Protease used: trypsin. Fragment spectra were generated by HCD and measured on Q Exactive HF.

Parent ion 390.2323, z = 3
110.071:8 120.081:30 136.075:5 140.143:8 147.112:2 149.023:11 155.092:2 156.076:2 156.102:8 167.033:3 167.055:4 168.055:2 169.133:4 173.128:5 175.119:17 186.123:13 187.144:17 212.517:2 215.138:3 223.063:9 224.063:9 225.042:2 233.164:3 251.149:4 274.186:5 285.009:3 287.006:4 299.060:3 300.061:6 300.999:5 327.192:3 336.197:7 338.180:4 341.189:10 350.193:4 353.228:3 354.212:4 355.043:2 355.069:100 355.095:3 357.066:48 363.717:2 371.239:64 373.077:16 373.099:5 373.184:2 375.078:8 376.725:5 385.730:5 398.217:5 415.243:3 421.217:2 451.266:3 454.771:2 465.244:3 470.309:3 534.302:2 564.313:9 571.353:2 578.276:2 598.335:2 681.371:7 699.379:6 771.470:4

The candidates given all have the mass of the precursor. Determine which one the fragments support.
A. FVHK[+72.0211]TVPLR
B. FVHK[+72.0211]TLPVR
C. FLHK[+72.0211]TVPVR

(C)
Ion types: b and y; matched: 1 for A, 4 for B and 12 for C.

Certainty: 90%
Fragment matches: 110.07 [immonium H] | 120.08 [immonium F] | 175.12 [y1] | 186.12 [y3++] | 233.16 [a2] | 274.19 [y2] | 341.19 [b5-H2O++] | 350.19 [b5++] | 353.23 [y3-H2O] | 354.21 [y3-NH3] | 371.24 [y3] | 398.22 [b3] | 451.27 [int(LHK[+72.0211])] | 454.77 [y7++] | 470.31 [y4] | 571.35 [y5] | 598.34 [b4] | 681.37 [b5-H2O] | 699.38 [b5] | 771.47 [y6]